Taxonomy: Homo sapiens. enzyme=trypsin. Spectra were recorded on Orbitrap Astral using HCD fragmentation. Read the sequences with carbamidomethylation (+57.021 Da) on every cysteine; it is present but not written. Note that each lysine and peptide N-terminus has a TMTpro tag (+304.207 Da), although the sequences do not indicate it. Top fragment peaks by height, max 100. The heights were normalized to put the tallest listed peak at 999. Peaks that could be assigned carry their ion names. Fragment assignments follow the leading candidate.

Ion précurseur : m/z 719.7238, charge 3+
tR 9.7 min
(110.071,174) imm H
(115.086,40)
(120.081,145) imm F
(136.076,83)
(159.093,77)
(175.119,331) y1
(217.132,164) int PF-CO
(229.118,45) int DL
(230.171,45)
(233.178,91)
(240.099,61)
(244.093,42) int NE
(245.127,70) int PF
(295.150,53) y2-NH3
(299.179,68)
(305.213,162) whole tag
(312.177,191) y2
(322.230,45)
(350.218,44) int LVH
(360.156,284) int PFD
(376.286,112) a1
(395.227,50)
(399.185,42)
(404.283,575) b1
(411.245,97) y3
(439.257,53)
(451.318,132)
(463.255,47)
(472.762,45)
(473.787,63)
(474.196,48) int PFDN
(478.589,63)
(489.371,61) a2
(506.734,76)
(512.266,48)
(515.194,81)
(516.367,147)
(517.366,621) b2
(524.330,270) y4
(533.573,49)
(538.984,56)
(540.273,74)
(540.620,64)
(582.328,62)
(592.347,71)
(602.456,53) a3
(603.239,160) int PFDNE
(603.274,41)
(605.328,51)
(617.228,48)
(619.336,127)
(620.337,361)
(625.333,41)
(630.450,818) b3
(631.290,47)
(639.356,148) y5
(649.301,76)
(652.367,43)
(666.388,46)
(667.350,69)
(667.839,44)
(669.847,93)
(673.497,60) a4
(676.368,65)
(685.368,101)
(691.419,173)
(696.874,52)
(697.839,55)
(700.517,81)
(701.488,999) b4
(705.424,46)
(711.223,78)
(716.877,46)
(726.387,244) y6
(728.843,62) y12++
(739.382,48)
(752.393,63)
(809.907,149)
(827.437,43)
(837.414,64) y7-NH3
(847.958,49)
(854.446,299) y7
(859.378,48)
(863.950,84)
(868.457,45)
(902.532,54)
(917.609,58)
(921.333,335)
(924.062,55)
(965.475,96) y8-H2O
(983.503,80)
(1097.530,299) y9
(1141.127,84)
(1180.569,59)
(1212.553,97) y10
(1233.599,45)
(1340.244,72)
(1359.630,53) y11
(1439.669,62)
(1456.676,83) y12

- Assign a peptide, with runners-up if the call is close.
  VILAPFDNEQSDLVHR (high)

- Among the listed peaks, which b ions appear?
  b1, b2, b3 and b4.

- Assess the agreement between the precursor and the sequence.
  That is an error of -2.5 ppm, since the calculated m/z is 719.7256.

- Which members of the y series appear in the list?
  y1, y2, y3, y4, y5, y6, y7, y9, y10, y11 and y12.

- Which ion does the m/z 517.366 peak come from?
  That's b2 at m/z 517.366, in other words the first 2 residues (VI), charge 1+.